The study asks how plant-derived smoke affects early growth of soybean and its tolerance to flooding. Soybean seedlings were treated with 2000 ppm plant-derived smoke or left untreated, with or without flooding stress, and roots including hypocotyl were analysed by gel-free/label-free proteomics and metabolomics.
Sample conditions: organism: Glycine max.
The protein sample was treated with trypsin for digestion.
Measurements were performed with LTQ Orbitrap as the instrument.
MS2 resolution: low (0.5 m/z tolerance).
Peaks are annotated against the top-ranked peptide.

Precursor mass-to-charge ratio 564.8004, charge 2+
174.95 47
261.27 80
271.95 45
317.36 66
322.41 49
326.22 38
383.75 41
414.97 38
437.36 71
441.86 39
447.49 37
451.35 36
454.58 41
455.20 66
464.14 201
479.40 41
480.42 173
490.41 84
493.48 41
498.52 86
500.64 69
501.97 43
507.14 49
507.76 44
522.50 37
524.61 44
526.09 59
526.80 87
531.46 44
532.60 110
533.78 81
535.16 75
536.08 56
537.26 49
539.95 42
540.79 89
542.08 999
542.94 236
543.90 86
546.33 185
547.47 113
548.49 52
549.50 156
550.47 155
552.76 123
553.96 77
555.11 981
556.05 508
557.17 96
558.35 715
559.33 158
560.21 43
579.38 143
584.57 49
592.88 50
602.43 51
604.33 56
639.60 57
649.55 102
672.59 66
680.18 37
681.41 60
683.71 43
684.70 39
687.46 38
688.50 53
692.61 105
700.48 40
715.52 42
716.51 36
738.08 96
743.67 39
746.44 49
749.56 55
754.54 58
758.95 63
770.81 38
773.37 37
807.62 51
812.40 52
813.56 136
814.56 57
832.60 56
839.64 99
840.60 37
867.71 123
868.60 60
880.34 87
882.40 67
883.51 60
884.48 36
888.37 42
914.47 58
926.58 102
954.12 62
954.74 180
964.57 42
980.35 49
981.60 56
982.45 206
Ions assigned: 317.36 is y3; 437.36 is b4; 480.42 is y4; 579.38 is y5; 649.55 is b6; 692.61 is y6; 812.40 is b7; 839.64 is y7; 840.60 is y7 isotope; 954.74 is y8; 964.57 is b9-H2O; 982.45 is b9
Peptide candidates:
1. SSDFLVYGIK [70%]
2. SSDFLVYGLK [30%]
Mass alone cannot separate the I and L versions.